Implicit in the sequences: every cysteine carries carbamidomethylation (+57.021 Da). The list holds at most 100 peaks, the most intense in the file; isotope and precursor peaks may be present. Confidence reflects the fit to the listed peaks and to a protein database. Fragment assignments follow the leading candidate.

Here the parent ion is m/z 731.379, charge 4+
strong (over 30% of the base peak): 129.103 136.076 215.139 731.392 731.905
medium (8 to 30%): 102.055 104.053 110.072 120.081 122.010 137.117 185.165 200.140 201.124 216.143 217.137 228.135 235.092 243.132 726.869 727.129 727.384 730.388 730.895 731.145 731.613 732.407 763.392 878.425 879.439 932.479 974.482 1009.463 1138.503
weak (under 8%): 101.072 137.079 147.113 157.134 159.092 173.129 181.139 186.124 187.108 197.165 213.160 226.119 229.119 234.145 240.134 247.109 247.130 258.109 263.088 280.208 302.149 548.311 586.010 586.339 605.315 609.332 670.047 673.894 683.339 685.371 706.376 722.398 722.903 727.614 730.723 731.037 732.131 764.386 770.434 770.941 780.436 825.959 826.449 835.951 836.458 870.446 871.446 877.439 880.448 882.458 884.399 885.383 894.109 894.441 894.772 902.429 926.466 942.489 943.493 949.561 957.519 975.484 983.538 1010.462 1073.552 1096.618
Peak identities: 101.072 (imm(Q)); 102.055 (imm(E)); 104.053 (imm(M)); 129.103 (y1-H2O); 147.113 (y1); 234.145 (y2); 605.315 (y5); 706.376 (y6); 726.869 (precursor-NH3 4+); 763.392 (y7); 770.434 (b13 2+); 770.941 (b13 2+ isotope); 835.951 (b14 2+); 836.458 (b14 2+ isotope); 878.425 (y8); 894.109 (y23 3+); 894.441 (y23 3+ isotope); 894.772 (y23 3+ 2nd isotope); 926.466 (y16 2+); 942.489 (b8); 943.493 (b8 isotope); 1009.463 (y9); 1010.462 (y9 isotope); 1138.503 (y10)
Top hit: KLNVTEQEKIDKLMIEMDGTENKSK isolated at M+1
Probability correct: 0.70
Alternative assignments: KLNVTEQ(+0.98)EKIDKLMIEMDGTENKSK [0.10]; KLN(+0.98)VTEQEKIDKLMIEMDGTENKSK [0.05]
Observed mass: 2921.487 Da (M+1 peak)

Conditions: The sample comes from Homo sapiens. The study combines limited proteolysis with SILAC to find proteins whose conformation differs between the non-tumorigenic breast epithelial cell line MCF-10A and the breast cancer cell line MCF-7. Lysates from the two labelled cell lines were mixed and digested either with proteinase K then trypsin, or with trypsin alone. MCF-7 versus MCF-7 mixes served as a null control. Sample details: material: cell lysate; method: SILAC, Q Exactive; silac pair: MCF-10A vs MCF-7. Cleavage enzyme: trypsin. Fragmentation by HCD.